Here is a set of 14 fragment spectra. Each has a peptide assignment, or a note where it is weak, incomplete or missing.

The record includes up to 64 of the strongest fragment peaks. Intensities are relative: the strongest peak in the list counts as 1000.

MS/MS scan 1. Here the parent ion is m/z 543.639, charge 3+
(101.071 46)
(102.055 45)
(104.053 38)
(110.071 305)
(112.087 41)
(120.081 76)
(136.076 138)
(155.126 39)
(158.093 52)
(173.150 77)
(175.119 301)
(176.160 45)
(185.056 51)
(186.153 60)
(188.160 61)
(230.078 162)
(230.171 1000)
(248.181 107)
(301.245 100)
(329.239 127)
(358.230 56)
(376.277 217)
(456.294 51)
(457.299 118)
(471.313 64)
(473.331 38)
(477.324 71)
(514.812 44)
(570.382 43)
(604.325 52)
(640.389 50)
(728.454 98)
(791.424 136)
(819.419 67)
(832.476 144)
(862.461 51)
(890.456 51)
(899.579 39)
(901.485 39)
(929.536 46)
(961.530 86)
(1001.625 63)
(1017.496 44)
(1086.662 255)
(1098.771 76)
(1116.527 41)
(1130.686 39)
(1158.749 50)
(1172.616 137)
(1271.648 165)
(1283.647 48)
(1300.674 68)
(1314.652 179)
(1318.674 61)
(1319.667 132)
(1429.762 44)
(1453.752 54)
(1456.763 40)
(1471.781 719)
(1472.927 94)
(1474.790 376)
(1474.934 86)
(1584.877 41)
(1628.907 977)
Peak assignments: 101.071 is imm(Q) | 136.076 is imm(Y) | 230.171 is intact tag | 301.245 is a1 | 329.239 is b1 | 376.277 is y1 | 457.299 is b2 | 477.324 is y2 | 640.389 is y3 | 791.424 is a5 | 819.419 is b5 | 862.461 is a6 | 890.456 is b6 | 1172.616 is y8 | 1283.647 is y9-NH3 | 1300.674 is y9 | 1628.907 is p
Proposed sequence: [TMT6plex]-VQPNEAVYTK[TMT6plex] and a sodium ion in place of a proton (+21.982 Da), position not fixed by the fragments (leaning, 75%)

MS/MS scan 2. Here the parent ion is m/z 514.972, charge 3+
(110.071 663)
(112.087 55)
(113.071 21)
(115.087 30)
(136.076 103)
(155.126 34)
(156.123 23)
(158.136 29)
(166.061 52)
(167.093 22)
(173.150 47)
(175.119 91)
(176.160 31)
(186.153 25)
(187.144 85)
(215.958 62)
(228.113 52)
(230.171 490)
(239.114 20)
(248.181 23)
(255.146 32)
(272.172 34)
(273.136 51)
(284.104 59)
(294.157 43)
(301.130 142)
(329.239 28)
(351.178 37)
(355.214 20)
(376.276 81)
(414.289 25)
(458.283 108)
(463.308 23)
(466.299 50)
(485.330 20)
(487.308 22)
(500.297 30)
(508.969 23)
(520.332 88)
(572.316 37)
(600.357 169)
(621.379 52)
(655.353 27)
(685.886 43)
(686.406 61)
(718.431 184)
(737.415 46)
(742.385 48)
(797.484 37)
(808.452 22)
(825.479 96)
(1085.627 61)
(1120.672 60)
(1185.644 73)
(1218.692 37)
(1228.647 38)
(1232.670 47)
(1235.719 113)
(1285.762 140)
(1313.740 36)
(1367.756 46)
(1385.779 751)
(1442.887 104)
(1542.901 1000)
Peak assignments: 112.087 is imm(R-NH3) | 230.171 is intact tag | 376.276 is y1 | 458.283 is b1 | 463.308 is y2 | 487.308 is a2 | 508.969 is p-H2O^3+ | 520.332 is y3 | 621.379 is y4 | 718.431 is y5 | 797.484 is a5 | 808.452 is b5-NH3 | 825.479 is b5 | 1085.627 is y9 | 1542.901 is p
Proposed sequence: [TMT6plex]-K[Succinyl]GPGRPTGSK[TMT6plex] (tentative, 40%)

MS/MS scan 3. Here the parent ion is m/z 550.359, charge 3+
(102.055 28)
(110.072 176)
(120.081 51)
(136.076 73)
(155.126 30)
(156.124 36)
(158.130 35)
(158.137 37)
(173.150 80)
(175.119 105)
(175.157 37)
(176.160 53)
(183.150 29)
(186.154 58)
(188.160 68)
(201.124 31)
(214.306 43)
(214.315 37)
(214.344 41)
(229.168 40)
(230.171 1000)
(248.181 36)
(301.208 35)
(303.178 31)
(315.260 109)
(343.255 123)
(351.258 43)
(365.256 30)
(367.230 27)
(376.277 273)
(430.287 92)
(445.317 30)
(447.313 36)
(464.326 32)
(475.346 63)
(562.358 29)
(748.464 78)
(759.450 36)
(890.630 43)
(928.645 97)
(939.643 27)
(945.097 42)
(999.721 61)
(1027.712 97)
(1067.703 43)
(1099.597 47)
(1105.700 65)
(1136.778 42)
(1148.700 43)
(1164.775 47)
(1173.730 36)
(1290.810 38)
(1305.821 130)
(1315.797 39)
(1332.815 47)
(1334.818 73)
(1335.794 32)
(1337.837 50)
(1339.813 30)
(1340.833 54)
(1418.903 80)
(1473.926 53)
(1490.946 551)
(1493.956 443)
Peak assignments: 102.055 is imm(E) | 230.171 is intact tag | 315.260 is a1 | 343.255 is b1 | 376.277 is y1 | 430.287 is b2 | 445.317 is y4^2+ | 475.346 is y2 | 759.450 is b5 | 1105.700 is y6 | 1173.730 is b7 | 1305.821 is y8
Proposed sequence: [TMT6plex]-LSLSEGK[TMT6plex]VK[TMT6plex] via the M+1 peak (confident, 99%)
Theoretical neutral mass: 1647.0539 Da | Residues whose order the peaks leave open: S4-E5, G6-K7

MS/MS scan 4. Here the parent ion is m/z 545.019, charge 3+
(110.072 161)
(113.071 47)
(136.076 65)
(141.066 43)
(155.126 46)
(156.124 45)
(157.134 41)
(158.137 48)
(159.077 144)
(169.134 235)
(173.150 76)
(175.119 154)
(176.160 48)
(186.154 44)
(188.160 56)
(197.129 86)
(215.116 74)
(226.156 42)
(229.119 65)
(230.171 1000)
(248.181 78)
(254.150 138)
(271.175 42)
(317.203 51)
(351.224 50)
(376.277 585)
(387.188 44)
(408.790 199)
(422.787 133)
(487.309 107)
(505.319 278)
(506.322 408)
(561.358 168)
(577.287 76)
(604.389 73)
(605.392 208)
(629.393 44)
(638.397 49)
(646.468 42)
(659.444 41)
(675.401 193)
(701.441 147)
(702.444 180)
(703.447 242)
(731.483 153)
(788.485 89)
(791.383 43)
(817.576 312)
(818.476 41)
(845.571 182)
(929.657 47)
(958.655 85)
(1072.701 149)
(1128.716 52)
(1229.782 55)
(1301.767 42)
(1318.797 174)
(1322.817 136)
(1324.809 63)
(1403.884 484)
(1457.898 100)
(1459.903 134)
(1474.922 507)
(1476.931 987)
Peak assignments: 230.171 is intact tag | 317.203 is b1 | 376.277 is y1 | 422.787 is b4^2+ | 487.309 is y2-NH3 | 561.358 is y3 | 646.468 is a2 | 675.401 is y4 | 731.483 is b3 | 788.485 is y5 | 1128.716 is b7
Proposed sequence: [TMT6plex]-SK[TMT6plex]GILNGQK[TMT6plex] via the M+1 peak (confident, 99%)
Theoretical neutral mass: 1631.0339 Da | Residues whose order the peaks leave open: K2-G3

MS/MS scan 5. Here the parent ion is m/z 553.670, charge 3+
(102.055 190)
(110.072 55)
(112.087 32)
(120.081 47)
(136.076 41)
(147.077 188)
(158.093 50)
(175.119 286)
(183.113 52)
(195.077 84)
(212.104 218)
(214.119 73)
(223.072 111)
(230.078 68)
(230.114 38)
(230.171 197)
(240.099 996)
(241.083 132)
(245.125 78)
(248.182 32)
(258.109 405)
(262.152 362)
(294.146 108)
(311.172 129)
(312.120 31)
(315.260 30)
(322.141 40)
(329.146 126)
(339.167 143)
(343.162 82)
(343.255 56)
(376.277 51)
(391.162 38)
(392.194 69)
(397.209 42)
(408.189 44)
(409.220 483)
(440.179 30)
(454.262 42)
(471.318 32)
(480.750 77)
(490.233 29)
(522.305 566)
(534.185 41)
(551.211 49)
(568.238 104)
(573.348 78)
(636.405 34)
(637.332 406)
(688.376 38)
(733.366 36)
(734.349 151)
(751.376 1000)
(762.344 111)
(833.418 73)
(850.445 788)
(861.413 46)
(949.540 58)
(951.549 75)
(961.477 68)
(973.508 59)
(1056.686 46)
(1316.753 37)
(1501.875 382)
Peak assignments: 102.055 is imm(E) | 112.087 is imm(R-NH3) | 158.093 is y1-NH3 | 175.119 is y1 | 230.171 is intact tag | 245.125 is y2-NH3 | 262.152 is y2 | 315.260 is a1 | 343.255 is b1 | 490.233 is y5 | 1056.686 is b5 | 1316.753 is y10
Proposed sequence: [TMT6plex]-LLK[TMT6plex]ENLGGNSR (leaning, 65%)

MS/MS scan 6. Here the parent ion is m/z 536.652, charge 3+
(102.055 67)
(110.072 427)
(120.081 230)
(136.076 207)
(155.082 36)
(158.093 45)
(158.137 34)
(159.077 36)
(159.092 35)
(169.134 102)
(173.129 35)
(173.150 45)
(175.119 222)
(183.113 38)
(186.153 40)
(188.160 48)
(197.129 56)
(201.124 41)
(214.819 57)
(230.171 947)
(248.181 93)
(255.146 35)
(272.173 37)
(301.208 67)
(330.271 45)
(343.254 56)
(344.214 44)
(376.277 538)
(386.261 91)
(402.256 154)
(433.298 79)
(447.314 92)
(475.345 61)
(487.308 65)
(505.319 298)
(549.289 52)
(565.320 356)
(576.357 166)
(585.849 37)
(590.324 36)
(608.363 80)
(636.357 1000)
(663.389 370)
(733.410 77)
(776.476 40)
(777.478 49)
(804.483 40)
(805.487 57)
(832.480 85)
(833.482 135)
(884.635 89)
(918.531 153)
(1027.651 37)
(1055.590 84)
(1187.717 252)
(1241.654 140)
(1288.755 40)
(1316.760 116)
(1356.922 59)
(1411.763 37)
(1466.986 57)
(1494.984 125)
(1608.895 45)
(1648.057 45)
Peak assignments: 102.055 is imm(E) | 136.076 is imm(Y) | 159.077 is SA internal | 169.134 is PV-CO internal | 173.129 is IS-CO internal | 183.113 is IS-H2O internal | 197.129 is PV internal | 201.124 is IS internal | 230.171 is intact tag | 301.208 is b1 | 376.277 is y1 | 402.256 is b2 | 487.308 is y2-H2O | 505.319 is y2 | 565.320 is b3 | 576.357 is y3 | 608.363 is a4 | 636.357 is b4 | 663.389 is y4 | 733.410 is b5 | 776.476 is y5 | 804.483 is a6 | 832.480 is b6
Proposed sequence: [TMT6plex]-ATYAPVISAEK[TMT6plex] (confident, 99%)
Theoretical neutral mass: 1606.9336 Da | Residues whose order the peaks leave open: none

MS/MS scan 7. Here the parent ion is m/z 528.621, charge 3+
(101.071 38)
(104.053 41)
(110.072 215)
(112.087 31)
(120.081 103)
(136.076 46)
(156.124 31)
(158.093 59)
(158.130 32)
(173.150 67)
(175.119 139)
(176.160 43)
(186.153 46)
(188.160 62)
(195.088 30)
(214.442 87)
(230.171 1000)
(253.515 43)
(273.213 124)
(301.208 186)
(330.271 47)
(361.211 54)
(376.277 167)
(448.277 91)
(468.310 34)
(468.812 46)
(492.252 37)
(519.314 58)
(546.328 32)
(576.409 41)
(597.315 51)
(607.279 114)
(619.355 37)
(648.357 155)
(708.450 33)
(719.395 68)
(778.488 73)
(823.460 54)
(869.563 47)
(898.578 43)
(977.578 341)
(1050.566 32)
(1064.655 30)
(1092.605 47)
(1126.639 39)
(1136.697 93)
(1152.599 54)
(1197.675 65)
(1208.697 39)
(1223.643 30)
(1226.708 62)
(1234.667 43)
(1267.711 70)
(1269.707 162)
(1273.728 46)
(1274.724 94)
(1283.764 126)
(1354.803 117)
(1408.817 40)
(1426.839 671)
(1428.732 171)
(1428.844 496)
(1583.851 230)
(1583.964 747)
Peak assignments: 104.053 is imm(M) | 112.087 is imm(R-NH3) | 158.093 is y1-NH3 | 175.119 is y1 | 230.171 is intact tag | 361.211 is b1 | 492.252 is b2 | 607.279 is b3 | 977.578 is y7 | 1092.605 is y8 | 1152.599 is b6 | 1223.643 is y9 | 1583.851 is p
Proposed sequence: [TMT6plex]-MMN[Deamidated]GMK[TMT6plex]LSGR (leaning, 65%)

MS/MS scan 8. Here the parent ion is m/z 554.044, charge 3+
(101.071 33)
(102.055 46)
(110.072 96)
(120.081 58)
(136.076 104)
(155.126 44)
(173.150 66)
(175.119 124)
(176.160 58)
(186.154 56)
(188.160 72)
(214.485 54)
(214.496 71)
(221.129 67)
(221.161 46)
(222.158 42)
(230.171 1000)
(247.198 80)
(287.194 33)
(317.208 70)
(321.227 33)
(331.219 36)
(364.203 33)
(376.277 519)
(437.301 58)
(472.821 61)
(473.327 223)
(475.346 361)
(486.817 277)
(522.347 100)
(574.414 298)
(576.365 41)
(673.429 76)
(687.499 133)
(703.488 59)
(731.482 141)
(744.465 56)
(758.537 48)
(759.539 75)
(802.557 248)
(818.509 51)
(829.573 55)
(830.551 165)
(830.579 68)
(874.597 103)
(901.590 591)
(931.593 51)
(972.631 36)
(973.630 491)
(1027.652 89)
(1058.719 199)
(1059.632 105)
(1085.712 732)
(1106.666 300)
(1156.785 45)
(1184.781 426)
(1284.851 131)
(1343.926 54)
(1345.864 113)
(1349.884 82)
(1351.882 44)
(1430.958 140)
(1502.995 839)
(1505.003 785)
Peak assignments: 230.171 is intact tag | 376.277 is y1 | 475.346 is y2 | 486.817 is b6^2+ | 574.414 is y3 | 687.499 is y4 | 703.488 is a3 | 731.482 is b3 | 758.537 is y5 | 759.539 is y5 13C | 802.557 is a4 | 829.573 is y6 | 830.551 is b4 | 830.579 is y6 13C | 901.590 is b5 | 972.631 is b6 | 973.630 is b6 13C | 1085.712 is b7 | 1156.785 is a8 | 1184.781 is b8
Proposed sequence: [TMT6plex]-SGK[TMT6plex]VAAIVVK[TMT6plex] via the M+1 peak (confident, 99%)
Theoretical neutral mass: 1658.1063 Da | Residues whose order the peaks leave open: S1-K3

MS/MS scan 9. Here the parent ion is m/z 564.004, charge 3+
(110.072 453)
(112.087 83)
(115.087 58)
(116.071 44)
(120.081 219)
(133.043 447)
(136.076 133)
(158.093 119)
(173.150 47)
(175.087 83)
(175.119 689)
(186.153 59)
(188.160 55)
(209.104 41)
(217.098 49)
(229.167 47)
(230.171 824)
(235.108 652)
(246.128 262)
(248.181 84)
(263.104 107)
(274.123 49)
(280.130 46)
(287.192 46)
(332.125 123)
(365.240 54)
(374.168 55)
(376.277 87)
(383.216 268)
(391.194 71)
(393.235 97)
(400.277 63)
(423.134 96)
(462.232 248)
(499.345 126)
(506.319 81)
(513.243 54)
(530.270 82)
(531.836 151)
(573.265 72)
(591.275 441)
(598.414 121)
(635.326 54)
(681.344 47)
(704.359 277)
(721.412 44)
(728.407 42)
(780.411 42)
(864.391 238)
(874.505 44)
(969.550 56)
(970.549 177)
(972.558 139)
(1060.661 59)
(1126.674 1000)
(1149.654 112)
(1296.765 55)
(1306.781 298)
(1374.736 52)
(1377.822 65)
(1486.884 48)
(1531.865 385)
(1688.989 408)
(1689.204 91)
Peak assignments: 110.072 is imm(H) | 112.087 is imm(R-NH3) | 136.076 is imm(Y) | 158.093 is y1-NH3 | 175.119 is y1 | 230.171 is intact tag | 365.240 is a1 | 383.216 is y3 | 393.235 is b1 | 506.319 is b2 | 721.412 is b4 | 1296.765 is y9 | 1306.781 is b7 | 1377.822 is b8 | 1688.989 is p
Proposed sequence: [TMT6plex]-YLSQLK[TMT6plex]DAHR via the M+1 peak (fairly confident, 95%)
Theoretical neutral mass: 1687.9775 Da | Residues whose order the peaks leave open: S3-Q4, L5-D7

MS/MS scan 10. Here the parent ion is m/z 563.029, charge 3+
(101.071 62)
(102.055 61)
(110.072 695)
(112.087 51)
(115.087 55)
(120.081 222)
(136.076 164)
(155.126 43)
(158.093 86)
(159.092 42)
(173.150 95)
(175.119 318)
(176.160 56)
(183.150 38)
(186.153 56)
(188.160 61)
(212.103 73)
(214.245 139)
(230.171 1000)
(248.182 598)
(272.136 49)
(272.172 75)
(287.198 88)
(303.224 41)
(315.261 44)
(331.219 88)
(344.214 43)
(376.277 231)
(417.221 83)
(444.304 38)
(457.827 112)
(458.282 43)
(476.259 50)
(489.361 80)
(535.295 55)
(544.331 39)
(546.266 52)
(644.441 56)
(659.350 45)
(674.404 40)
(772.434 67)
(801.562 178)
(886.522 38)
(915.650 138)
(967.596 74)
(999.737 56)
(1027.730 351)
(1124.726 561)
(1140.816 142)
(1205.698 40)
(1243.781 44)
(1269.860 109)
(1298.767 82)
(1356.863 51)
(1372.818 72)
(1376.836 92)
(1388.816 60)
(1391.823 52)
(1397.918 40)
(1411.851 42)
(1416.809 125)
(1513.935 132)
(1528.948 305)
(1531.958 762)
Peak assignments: 101.071 is imm(Q) | 102.055 is imm(E) | 112.087 is imm(R-NH3) | 158.093 is y1-NH3 | 175.119 is y1 | 230.171 is intact tag | 272.136 is y2-NH3 | 303.224 is a1 | 331.219 is b1 | 417.221 is y3 | 444.304 is b2 | 457.827 is b4^2+ | 546.266 is y4 | 659.350 is y5 | 772.434 is y6 | 801.562 is b3 | 999.737 is a5 | 1027.730 is b5 | 1140.816 is b6 | 1269.860 is b7 | 1397.918 is b8
Proposed sequence: [TMT6plex]-TLK[TMT6plex]ILIEQNR via the M+1 peak (confident, 99%)
Theoretical neutral mass: 1685.0605 Da | Residues whose order the peaks leave open: none

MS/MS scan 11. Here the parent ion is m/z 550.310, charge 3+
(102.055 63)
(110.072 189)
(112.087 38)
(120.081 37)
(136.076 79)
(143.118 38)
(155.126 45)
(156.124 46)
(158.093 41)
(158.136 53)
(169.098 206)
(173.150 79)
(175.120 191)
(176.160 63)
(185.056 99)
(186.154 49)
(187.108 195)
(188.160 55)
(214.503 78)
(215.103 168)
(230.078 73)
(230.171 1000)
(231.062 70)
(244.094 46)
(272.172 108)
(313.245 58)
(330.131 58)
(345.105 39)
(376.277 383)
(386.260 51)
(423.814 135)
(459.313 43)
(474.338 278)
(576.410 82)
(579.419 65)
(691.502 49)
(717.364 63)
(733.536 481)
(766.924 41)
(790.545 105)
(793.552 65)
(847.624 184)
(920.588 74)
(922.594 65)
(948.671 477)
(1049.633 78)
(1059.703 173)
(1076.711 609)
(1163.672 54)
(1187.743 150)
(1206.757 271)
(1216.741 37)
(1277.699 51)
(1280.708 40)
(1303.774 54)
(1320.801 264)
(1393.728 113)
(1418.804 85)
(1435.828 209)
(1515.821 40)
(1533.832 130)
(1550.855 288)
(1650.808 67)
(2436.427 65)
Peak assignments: 102.055 is imm(E) | 187.108 is a2 | 215.103 is b2 | 230.171 is intact tag | 330.131 is b3 | 345.105 is DDN internal | 376.277 is y1 | 423.814 is y3^2+ | 474.338 is y4^2+ | 733.536 is y2 | 1076.711 is y5 | 1187.743 is y6-H2O
Proposed sequence: VDDNEETIK[TMT6plex]K[TMT6plex] (confident, 99%)
Theoretical neutral mass: 1647.9085 Da | Residues whose order the peaks leave open: V1-D2, N4-E5

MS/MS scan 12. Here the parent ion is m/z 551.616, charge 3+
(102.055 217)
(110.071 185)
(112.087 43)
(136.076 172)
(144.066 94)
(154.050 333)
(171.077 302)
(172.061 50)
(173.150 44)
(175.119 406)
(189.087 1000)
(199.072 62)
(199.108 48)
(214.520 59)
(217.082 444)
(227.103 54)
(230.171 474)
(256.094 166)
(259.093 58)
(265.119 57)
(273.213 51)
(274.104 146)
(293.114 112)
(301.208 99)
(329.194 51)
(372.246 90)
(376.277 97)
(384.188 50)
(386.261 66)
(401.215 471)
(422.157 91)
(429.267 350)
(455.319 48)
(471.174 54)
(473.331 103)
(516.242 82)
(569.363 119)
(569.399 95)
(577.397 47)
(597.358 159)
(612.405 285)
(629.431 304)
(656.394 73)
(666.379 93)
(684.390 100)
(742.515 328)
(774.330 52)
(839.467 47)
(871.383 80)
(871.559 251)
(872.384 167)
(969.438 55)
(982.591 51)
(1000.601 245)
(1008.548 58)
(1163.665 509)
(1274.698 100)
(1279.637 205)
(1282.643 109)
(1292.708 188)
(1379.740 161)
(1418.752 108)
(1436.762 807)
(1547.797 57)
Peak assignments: 102.055 is imm(E) | 112.087 is imm(R-NH3) | 175.119 is y1 | 230.171 is intact tag | 273.213 is a1 | 301.208 is b1 | 372.246 is b2 | 384.188 is y3-NH3 | 401.215 is y3 | 429.267 is b3 | 516.242 is y4 | 569.363 is a5 | 597.358 is b5 | 656.394 is a6 | 666.379 is b6-H2O | 684.390 is b6 | 774.330 is y6 | 871.383 is y7 | 872.384 is y7 13C
Proposed sequence: [TMT6plex]-AAGPASPPEEDPER via the M+1 peak (fairly confident, 90%)
Theoretical neutral mass: 1650.8052 Da | Residues whose order the peaks leave open: P4-A5, P12-E13

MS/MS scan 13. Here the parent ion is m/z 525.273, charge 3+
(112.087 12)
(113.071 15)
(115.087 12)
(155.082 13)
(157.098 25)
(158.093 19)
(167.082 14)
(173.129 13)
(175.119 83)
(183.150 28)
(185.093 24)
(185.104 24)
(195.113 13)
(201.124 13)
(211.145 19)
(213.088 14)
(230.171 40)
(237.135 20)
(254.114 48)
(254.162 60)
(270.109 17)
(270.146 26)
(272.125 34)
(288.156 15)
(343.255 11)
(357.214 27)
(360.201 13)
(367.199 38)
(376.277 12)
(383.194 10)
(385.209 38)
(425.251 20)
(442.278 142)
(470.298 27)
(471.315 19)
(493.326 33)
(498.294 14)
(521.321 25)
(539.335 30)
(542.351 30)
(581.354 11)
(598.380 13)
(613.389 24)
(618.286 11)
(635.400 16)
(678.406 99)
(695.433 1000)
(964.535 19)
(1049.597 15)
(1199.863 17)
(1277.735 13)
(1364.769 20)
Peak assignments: 112.087 is imm(R-NH3) | 158.093 is y1-NH3 | 175.119 is y1 | 230.171 is intact tag | 343.255 is b1 | 360.201 is y4 | 471.315 is b2 | 542.351 is b3 | 613.389 is b4 | 618.286 is y6
Proposed sequence: [TMT6plex]-LQAALDDEEAGGR (fairly confident, 85%)
Theoretical neutral mass: 1572.7947 Da | Residues whose order the peaks leave open: L5-D7, A10-G12

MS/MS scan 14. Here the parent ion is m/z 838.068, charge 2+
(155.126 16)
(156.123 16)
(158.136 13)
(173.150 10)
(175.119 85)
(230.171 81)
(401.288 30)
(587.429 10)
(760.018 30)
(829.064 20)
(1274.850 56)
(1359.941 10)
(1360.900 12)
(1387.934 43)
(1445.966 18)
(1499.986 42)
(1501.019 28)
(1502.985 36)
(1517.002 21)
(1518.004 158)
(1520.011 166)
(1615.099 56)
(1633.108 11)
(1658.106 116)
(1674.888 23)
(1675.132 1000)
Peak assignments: 175.119 is y1 | 230.171 is intact tag | 401.288 is y3 | 587.429 is b1 | 829.064 is p-NH3^2+ | 1499.986 is b7
Proposed sequence: [TMT6plex]-K[TMT6plex]K[TMT6plex]LSELLR via the M+1 peak (doubtful, 30%)

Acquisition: The sample was prepared from Homo sapiens. Enzymatic digestion was performed using trypsin. Acquired on Q Exactive HF-X. Charge deconvolution was applied to those fragments whose charge was readable.